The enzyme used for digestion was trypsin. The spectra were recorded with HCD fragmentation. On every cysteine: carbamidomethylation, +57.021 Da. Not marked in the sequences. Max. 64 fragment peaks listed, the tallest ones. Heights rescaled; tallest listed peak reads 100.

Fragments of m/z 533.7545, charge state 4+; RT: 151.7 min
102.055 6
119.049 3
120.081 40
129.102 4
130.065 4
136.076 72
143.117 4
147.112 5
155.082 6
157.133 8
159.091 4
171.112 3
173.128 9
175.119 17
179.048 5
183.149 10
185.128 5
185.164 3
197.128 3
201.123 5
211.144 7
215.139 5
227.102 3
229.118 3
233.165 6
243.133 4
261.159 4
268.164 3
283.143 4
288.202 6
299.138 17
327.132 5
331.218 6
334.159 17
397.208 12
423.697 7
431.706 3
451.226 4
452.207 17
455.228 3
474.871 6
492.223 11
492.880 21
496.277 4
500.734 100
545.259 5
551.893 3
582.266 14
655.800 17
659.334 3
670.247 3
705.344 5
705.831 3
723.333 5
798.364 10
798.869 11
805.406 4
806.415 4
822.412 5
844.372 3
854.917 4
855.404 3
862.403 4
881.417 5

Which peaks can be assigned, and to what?
- y(1) +R, 175.119
- y(2) +R, 331.218
- y(6)²⁺, 423.697
- y(7)²⁺ +G, 452.207
- y(8)²⁺ +P, 500.734
- y(8)³⁺, 334.159
- y(9)²⁺ +Y, 582.266
- y(10)²⁺ +F, 655.800
- y(13)²⁺ +GEV, 798.364
- b(2) +YY, 327.132
- b(6), 723.333
- y(8)-NH3²⁺, 492.223
- a(2), 299.138
- internal-LG-CO, 143.117
- internal-PG, 155.082
- internal-LG, 171.112
- internal-PL-CO, 183.149
- internal-EV-CO, 201.123
- internal-PL, 211.144
- internal-PE, 227.102
- internal-EV, 229.118
- internal-PLG, 268.164
- internal-PLGE, 397.208
- internal-PLGEV, 496.277
- internal-PGPECE, 670.247
- immonium E, 102.055
- immonium F, 120.081
- immonium Y, 136.076
- y(13)²⁺ isotope, 798.869

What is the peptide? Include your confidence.
YYPLGEVFYPGPECERR, probability 0.99